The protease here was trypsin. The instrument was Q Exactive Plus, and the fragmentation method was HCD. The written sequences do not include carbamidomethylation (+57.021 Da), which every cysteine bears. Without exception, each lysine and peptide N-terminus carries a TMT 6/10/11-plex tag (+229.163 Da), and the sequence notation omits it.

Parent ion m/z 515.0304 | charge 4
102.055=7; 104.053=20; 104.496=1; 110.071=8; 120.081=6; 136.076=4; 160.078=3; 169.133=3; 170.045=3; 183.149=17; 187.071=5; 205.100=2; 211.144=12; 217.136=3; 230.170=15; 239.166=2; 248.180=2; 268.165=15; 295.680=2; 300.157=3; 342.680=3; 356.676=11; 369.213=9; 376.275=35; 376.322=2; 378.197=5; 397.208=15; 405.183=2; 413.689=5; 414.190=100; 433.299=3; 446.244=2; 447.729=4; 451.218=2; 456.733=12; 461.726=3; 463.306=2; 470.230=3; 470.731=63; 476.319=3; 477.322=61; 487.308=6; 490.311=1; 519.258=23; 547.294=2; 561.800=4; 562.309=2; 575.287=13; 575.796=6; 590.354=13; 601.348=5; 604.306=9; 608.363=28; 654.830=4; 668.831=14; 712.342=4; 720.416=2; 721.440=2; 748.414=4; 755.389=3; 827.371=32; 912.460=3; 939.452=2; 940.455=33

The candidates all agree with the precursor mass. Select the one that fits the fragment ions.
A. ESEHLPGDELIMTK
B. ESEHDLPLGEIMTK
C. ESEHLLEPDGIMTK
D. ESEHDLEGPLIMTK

Option B, ESEHDLPLGEIMTK.

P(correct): 99%
Explained peaks: y1 (376.275), y2 (477.322), y2 2+ (239.166), y3 (608.363), y4 (721.440), b2 (446.244), b3 (575.287), b4 (712.342), b4 2+ (356.676), b5 (827.371), b5 2+ (414.190), b6 (940.455), b6 2+ (470.731), b7 2+ (519.258), b8 2+ (575.796), b9 2+ (604.306), b10 2+ (668.831), y3-H2O (590.354), y3-H2O 2+ (295.680), b5-H2O 2+ (405.183), b6-H2O 2+ (461.726), a3 (547.294), a6 (912.460), LP-CO internal (183.149), GE internal (187.071), LP internal (211.144), PLG internal (268.165), LGE internal (300.157), PLGE internal (397.208), Imm-E (102.055), Imm-M (104.053), Imm-H (110.071), tag ion (230.170)